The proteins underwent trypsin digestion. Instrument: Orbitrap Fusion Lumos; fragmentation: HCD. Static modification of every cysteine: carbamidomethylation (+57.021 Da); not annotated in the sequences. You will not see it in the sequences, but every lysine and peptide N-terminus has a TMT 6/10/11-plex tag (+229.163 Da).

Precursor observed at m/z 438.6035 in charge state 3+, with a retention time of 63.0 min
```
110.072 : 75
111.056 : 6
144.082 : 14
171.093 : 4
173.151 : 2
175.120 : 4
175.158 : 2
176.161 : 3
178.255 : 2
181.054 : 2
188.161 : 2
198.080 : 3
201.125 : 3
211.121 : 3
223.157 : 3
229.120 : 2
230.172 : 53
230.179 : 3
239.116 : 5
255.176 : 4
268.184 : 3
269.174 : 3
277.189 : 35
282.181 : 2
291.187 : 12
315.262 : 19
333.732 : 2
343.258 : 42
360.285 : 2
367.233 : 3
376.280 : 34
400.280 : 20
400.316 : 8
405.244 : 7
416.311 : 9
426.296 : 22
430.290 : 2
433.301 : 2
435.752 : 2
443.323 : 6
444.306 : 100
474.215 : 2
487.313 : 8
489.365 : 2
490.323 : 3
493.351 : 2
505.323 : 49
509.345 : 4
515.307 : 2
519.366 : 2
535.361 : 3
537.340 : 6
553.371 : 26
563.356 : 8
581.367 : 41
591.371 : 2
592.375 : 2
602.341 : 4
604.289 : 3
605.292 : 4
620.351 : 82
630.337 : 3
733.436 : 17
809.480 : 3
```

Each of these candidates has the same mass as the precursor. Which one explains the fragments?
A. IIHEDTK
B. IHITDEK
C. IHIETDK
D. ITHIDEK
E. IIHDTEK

Answer: D

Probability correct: 99%
Assigned peaks:
* 376.280 = y1
* 505.323 = y2
* 620.351 = y3
* 733.436 = y4
* 435.752 = y5++
* 343.258 = b1
* 444.306 = b2
* 581.367 = b3
* 291.187 = b3++
* 809.480 = b5
* 405.244 = b5++
* 487.313 = y2-H2O
* 602.341 = y3-H2O
* 426.296 = b2-H2O
* 563.356 = b3-H2O
* 282.181 = b3-H2O++
* 315.262 = a1
* 416.311 = a2
* 553.371 = a3
* 201.125 = internal ID-CO
* 211.121 = internal TH-CO
* 229.120 = internal ID
* 239.116 = internal TH
* 110.072 = Imm-H
* 230.172 = tag ion